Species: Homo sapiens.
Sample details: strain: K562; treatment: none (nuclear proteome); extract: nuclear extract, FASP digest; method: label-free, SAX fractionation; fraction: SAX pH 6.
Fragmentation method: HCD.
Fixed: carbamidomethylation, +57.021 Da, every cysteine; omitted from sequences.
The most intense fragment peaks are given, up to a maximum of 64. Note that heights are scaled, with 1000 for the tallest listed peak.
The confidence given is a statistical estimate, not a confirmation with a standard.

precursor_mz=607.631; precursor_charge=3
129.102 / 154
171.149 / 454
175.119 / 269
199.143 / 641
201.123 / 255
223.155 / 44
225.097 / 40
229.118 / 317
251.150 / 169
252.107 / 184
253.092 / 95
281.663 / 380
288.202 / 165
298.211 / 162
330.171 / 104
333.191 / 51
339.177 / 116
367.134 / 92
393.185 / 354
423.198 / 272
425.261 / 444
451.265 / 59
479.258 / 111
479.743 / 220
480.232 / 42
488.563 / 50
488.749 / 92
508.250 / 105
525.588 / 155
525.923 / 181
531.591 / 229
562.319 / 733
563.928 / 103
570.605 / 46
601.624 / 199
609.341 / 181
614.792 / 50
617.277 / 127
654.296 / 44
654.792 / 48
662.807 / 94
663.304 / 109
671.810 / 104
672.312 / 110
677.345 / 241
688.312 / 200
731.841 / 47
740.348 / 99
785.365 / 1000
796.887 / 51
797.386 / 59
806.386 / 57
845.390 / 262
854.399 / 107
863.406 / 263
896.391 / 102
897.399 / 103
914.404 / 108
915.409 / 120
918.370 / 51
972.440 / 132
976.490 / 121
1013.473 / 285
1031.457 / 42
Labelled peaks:
175.119 → y1
201.123 → a2
223.155 → LH-28 internal
225.097 → HD-28 internal
229.118 → b2
251.150 → LH internal
252.107 → HN internal
253.092 → HD internal
281.663 → y4(2+)
288.202 → y2
339.177 → y5(2+)
367.134 → NHD internal
423.198 → b7(2+)
425.261 → y3
451.265 → a4
479.258 → b4
479.743 → b8(2+)
480.232 → y8-17(2+)
488.749 → y8(2+)
508.250 → b9(2+)
531.591 → y13(3+)
562.319 → y4
601.624 → precursor-18(3+)
614.792 → y10(2+)
662.807 → y11-18(2+)
663.304 → y11-17(2+)
671.810 → y11(2+)
672.312 → y11(2+) 13C
677.345 → y5
740.348 → y12(2+)
796.887 → y13(2+)
797.386 → y13(2+) 13C
806.386 → y6
845.390 → b7
854.399 → y14(2+)
863.406 → y7
976.490 → y8
Top candidate: IDLHNHDLGEN[Deamidated]HHLR [0.99]
Intensity explained: 56%
From protein: Polypyrimidine tract-binding protein 1 (PTBP1, P26599)
Residues: 535-549
Precursor neutral mass: 1819.871 Da